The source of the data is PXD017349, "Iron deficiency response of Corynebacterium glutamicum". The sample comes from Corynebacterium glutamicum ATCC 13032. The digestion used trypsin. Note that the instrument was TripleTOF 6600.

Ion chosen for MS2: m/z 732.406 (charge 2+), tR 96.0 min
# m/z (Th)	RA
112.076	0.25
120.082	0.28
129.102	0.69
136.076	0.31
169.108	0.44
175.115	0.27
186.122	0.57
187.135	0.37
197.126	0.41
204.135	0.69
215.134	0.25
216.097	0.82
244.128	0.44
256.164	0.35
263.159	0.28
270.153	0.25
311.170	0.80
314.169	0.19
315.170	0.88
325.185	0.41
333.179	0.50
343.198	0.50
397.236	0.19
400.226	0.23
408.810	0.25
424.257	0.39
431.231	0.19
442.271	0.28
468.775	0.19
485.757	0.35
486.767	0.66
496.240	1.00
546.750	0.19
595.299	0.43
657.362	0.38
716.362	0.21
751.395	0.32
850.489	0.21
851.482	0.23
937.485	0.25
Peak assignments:
m/z 129.102: y1-H2O
m/z 136.076: immonium Y
m/z 186.122: y2-H2O
m/z 197.126: b2-H2O
m/z 204.135: y2
m/z 244.128: internal-SVG
m/z 256.164: internal-VGV
m/z 311.170: b3-H2O
m/z 315.170: y3-H2O
m/z 333.179: y3
m/z 343.198: internal-VSVG
m/z 496.240: y4
m/z 595.299: y5
m/z 751.395: y7
m/z 851.482: b9-H2O
m/z 937.485: y9
Matches:
1. ITNVVSVGVVYEGK	90%
Mods: none
Monoisotopic mass: 1462.8031 Da
Protein match: Lsr2 family protein (Cgl1746, Q8NPR5)
Species: Corynebacterium glutamicum
Observed mass: 1462.797 Da
Stretches of unproven order: I1-V5, S6-V7, G8-V9, G13-K14